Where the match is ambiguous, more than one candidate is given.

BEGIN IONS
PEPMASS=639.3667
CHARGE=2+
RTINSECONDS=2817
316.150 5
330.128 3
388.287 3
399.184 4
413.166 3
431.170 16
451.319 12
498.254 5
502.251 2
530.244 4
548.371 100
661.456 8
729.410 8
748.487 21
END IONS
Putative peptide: TDVDVSLPK[TMTpro] - 0.99
Molecular formula: C50[13C]7H97N11[15N]2O19; Mass error: -0.8 ppm; Intensity explained: 82%; Bond coverage: 5 of 8; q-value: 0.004; From protein: Neuroblast differentiation-associated protein AHNAK (AHNAK, Q09666); Location: 1595-1603; Protein's organism: Homo sapiens
Assignments: 451.32 y1 +K[TMTpro] | 548.37 y2 +P | 661.46 y3 +L | 748.49 y4 +S | 316.15 b3 +TDV | 530.24 b5 +DV | 413.17 b4-H2O | 502.25 a5 | 330.13 int. DVD

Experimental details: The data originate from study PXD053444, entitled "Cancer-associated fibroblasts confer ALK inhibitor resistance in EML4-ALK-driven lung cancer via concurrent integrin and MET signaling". The sample was prepared from Homo sapiens. The study asks how cancer-associated fibroblasts make EML4-ALK-driven non-small cell lung cancer cells resistant to ALK kinase inhibitors. Cell-type-specific labelling with amino acid precursors (CTAP) was combined with TMTpro 16-plex expression proteomics to compare cancer cells in monoculture and in coculture with fibroblasts, treated with vehicle (DMSO) or an ALK inhibitor, with 4 replicates each. All runs here are high-pH fractions of one multiplexed pool. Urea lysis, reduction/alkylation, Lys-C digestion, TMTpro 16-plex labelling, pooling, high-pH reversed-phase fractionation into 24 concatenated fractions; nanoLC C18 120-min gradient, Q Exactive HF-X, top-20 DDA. Conditions of this sample: run type: fraction series; extract: whole proteome (no phospho-enrichment); tmt channels: vehicle (DMSO) or ALK inhibitor (AL1), monoculture or coculture with fibroblasts, 4 replicates each; fraction: 05.